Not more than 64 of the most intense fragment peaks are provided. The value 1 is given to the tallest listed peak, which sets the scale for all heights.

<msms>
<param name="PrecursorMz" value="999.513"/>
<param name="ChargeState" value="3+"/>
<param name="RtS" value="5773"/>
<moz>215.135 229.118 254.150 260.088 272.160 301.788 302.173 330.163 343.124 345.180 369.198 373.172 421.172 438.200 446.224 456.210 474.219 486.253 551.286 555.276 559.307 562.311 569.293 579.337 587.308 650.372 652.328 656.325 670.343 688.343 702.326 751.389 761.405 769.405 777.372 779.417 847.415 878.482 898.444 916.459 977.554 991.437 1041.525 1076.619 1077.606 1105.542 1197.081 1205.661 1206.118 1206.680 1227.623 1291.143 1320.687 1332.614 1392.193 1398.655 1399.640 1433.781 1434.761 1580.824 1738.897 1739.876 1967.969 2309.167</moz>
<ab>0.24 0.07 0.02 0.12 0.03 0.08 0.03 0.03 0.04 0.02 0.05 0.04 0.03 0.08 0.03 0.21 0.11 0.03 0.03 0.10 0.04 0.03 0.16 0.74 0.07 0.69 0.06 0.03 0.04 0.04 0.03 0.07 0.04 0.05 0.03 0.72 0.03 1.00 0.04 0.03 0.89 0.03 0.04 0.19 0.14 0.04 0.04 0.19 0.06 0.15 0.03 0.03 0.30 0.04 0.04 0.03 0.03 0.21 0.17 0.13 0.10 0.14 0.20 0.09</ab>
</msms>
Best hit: TISN(deam)GLTVELNDGTFLDEVVVEAPLGHR
Assignment confidence: strong
PTMs: deamidation on N4
Chemical formula: C131H210N34O46
Share of listed intensity explained: 83%
Bond coverage: 20 of 27
Protein match: 2-methylcitrate dehydratase (SMACR_01359, A0A8S8ZW27)
Residues: 478-505
Taxon: Sordaria macrospora
Order not shown by the fragments: T1-I2, N4-G5, N11-D12, G13-T14, P24-L25, G26-R28
Peak labels: b2+ (215.135), VE internal (229.118), GLT-H2O internal (254.150), SN(deam)G internal (260.088), GLT internal (272.160), b3+ (302.173), TVE internal (330.163), y3+ (369.198), ISN(deam)G internal (373.172), DGTF internal (421.172), a5+ (446.224), b5-H2O+ (456.210), b5+ (474.219), a6+ (559.307), y5-NH3+ (562.311), b6-H2O+ (569.293), y5+ (579.337), b6+ (587.308), y6+ (650.372), y12-NH3++ (652.328), b7-H2O+ (670.343), b7+ (688.343), y7-H2O+ (761.405), b8-H2O+ (769.405), y7+ (779.417), y8+ (878.482), b9-H2O+ (898.444), b9+ (916.459), y9+ (977.554), y10+ (1076.619), y20++ (1105.542), y22-NH3++ (1197.081), y11+ (1205.661), y12+ (1320.687), b14-H2O+ (1398.655), b14-NH3+ (1399.640), y13+ (1433.781), y14+ (1580.824), y16+ (1738.897), y18+ (1967.969), y21+ (2309.167)

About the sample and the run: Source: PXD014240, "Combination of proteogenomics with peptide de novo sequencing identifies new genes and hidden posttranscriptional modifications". The sample comes from Sordaria macrospora. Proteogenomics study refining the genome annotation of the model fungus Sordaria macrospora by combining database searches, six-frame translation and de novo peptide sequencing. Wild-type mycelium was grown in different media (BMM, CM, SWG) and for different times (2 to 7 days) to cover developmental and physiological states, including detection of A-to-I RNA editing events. Protease: trypsin.